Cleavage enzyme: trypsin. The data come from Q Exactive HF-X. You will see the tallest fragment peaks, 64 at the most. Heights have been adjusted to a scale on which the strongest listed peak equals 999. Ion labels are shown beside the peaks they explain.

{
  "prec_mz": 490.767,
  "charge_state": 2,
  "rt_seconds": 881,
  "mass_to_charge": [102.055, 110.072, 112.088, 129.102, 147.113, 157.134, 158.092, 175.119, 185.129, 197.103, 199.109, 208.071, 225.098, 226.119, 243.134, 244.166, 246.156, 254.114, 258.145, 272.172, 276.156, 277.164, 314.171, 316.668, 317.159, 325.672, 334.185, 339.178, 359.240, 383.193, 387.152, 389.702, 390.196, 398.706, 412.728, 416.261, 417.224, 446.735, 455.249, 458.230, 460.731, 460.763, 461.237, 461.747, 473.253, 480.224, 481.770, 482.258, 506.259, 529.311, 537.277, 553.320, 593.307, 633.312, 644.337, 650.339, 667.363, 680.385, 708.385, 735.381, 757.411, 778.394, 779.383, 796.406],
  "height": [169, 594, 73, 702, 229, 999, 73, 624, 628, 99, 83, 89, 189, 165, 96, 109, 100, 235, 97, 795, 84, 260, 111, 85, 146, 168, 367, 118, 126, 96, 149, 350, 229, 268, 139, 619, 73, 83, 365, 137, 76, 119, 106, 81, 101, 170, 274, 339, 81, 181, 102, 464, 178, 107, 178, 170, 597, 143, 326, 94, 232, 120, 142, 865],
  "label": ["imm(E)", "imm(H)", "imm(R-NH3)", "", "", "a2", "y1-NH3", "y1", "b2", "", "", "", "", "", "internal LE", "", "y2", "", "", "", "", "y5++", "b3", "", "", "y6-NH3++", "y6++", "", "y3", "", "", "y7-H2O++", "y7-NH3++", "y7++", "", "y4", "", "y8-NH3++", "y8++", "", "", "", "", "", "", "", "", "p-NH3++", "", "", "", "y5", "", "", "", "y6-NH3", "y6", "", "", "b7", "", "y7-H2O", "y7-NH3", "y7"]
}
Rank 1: ALENHGLAR (prob. 99%)
Elemental formula: C41H69N15O13; Calculated mass: 979.5199 Da; Intensity explained: 59%; Precursor neutral mass: 979.519 Da; Residues whose order the peaks leave open: none